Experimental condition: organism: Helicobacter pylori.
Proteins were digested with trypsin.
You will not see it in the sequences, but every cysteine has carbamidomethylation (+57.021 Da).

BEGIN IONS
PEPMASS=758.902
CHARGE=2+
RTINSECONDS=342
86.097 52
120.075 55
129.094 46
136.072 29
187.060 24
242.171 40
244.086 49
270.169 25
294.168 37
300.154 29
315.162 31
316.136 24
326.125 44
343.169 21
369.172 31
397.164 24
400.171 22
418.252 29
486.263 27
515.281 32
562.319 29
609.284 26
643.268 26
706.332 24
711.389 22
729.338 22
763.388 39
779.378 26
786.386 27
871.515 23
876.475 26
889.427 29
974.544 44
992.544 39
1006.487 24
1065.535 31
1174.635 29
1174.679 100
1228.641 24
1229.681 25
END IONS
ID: N[+0.9840]AGVSLGEILTQVSK, favoured
Fragment annotation: 562.32 -> y5; 974.54 -> y9; 1174.68 -> y11 +SL; 244.09 -> b3 +N[+0.9840]AG; 343.17 -> b4 +V; 729.34 -> b8; 326.13 -> b4-NH3; 315.16 -> a4; 300.15 -> int. LGE; 86.10 -> imm L/I